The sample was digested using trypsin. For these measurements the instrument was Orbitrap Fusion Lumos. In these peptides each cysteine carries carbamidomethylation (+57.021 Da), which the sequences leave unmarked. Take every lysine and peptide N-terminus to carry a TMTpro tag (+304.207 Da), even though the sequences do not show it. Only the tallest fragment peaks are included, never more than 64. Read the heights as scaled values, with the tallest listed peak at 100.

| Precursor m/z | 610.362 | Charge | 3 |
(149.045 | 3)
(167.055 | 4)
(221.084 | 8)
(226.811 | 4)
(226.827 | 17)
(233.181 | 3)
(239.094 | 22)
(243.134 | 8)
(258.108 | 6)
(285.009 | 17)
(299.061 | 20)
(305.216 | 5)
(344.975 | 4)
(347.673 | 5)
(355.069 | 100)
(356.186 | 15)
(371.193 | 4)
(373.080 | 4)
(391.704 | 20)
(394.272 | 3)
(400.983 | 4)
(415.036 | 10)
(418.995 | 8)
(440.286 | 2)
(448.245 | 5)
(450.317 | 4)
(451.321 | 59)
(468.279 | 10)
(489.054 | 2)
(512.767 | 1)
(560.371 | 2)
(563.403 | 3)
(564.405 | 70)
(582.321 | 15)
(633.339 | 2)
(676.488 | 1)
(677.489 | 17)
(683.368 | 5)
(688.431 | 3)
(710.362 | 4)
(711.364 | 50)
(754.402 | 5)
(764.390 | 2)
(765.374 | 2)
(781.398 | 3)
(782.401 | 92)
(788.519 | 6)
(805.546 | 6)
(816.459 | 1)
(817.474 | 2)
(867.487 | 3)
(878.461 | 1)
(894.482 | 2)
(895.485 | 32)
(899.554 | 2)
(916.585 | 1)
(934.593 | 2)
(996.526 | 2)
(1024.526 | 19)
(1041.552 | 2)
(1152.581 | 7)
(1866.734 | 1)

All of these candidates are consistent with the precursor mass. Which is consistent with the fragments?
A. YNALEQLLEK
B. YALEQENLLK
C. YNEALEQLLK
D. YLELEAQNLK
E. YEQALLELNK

Answer: C, YNEALEQLLK. b and y ions matched: 5 for A, 5 for B, 12 for C, 3 for D and 2 for E.

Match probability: 99%
Peak annotations:
782.401: b4
564.405: y2
451.321: y1
711.364: b3
895.485: b5
1024.526: b6
677.489: y3
582.321: b2
468.279: b1
243.134: int(LE)
1152.581: b7
805.546: y4
258.108: int(EQ)
788.519: y4-NH3
754.402: a4
305.216: cleaved tag
683.368: a3
371.193: int(LEQ)
867.487: a5
934.593: y5
765.374: b4-NH3
996.526: a6
440.286: a1
764.390: b4-H2O
916.585: y5-H2O
878.461: b5-NH3